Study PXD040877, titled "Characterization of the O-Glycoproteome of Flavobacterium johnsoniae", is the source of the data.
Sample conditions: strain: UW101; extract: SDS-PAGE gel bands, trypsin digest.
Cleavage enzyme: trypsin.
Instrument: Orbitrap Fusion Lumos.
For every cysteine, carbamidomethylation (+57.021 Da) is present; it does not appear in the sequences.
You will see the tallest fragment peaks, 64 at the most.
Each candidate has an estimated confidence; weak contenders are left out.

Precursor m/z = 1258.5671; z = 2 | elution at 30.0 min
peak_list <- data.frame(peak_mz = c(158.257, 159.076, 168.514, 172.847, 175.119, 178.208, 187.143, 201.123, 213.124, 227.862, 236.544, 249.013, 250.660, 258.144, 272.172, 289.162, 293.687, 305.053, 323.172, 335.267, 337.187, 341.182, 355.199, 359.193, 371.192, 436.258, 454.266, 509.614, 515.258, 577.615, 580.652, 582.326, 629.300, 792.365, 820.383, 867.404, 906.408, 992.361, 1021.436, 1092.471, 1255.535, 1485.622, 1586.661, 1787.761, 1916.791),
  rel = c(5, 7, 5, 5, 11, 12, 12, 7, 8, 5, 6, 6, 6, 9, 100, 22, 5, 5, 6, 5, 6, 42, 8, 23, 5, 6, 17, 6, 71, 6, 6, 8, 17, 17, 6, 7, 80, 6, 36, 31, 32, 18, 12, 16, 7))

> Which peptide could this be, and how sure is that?
SAVTIQESNTTEYAN(deam)NYNPENR (probable)

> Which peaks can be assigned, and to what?
159.076 (b2); 175.119 (y1); 201.123 (VT internal); 258.144 (b3); 289.162 (y2); 341.182 (b4-H2O); 359.193 (b4); 371.192 (IQE internal); 454.266 (b5-H2O); 515.258 (y4); 582.326 (b6-H2O); 629.300 (y5); 792.365 (y6); 906.408 (y7); 1021.436 (y8); 1092.471 (y9); 1255.535 (y10); 1485.622 (y12); 1586.661 (y13); 1787.761 (y15); 1916.791 (y16)

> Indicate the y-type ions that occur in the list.
y1, y2, y4, y5, y6, y7, y8, y9, y10, y12, y13, y15 and y16.

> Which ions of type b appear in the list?
b2, b3 and b4.

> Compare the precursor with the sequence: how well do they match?
The expected m/z is 1258.5622, making the error +3.9 ppm.